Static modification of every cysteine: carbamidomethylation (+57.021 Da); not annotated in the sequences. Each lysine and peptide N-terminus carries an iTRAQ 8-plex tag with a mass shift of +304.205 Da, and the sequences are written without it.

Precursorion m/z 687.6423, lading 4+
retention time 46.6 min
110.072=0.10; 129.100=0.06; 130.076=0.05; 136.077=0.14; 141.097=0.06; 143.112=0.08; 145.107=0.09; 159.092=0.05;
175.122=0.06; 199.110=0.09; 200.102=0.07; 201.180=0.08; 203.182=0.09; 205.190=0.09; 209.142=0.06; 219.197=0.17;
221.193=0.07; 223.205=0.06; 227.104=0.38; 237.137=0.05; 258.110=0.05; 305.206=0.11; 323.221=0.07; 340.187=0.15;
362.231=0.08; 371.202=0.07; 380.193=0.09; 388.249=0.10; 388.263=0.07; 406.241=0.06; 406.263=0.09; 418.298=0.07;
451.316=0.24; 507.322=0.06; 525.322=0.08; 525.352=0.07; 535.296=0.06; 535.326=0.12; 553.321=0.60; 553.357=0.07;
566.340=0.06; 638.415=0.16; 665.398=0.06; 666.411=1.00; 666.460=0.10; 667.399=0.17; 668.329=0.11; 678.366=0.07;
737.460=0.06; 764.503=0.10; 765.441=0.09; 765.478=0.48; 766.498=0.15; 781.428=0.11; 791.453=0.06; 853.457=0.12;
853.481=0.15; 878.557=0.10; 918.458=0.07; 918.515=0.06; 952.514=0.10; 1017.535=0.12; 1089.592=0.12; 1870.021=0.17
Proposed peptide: TFLVIPELAQELHVWTDK
Conf.: 0.99
PTMs: only the fixed ones; Chemical formula: C115[13C]14H203N29[15N]2O34; Monoisotopic mass: 2746.5519 Da; Backbone bonds with an ion: 10 of 17; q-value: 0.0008; Taxon: Felis catus; Residues the ladder does not order: P6-L12, H13-V14
Annotation: [(451.316, "y_1"), (566.340, "y_2"), (667.399, "y_3"), (853.481, "y_4"), (1089.592, "y_6"), (1870.021, "y_13"), (781.428, "y_17+++"), (406.263, "b_1"), (553.321, "b_2"), (666.411, "b_3"), (765.478, "b_4"), (878.557, "b_5"), (535.326, "b_2-H2O"), (638.415, "a_3"), (200.102, "AQ internal"), (227.104, "PE internal"), (340.187, "IPE internal"), (380.193, "ELH internal"), (110.072, "immonium H"), (159.092, "immonium W")]

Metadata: The sample was prepared from Felis catus. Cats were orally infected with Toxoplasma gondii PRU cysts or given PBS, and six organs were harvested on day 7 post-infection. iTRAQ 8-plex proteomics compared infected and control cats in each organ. Recorded for this sample: time: 7 days post-infection. Protein digestion was performed with trypsin. The mass spectrometer used for acquisition was TripleTOF 5600.